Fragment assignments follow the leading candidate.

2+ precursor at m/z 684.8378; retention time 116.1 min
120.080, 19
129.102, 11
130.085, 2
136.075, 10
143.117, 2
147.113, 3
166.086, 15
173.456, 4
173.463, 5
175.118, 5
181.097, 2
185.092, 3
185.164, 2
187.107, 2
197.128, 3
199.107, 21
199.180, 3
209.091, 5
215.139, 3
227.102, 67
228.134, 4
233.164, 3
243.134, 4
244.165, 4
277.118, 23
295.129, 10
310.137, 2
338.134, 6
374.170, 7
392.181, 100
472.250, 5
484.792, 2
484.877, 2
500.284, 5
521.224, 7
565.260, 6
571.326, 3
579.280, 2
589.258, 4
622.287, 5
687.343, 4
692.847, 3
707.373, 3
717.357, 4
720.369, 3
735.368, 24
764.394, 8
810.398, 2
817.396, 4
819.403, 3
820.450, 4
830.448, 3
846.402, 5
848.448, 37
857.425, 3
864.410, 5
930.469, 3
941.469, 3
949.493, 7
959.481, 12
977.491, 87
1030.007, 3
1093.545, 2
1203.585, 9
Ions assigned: imm(F) (120.080), imm(Y) (136.075), y1 (166.086), int(IE-CO) (215.139), b2-NH3 (227.102), int(IE) (243.134), y2-H2O (277.118), y2 (295.129), y3-H2O (374.170), y3 (392.181), y4 (521.224), b5 (565.260), b6 (622.287), a7 (707.373), b7-H2O (717.357), b7 (735.368), a8 (820.450), b8-H2O (830.448), b8 (848.448), a9 (949.493), b9-H2O (959.481), b9 (977.491), b11 (1203.585)
Potential peptides:
1) KN[+0.9840]GTYGLIEPEF | 0.95
PTMs: deamidation on N2
Error: +0.1 ppm
Intensity explained: 73%
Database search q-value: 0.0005
Neutral mass: 1367.661 Da
Order not shown by the fragments: K1-Y5

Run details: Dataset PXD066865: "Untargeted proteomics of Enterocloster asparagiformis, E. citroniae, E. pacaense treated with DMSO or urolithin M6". Recorded for this sample: material: cell lysate; treatment: vehicle (DMSO); time: 4 h. The protease here was trypsin. Measurements were performed with Orbitrap Fusion as the instrument.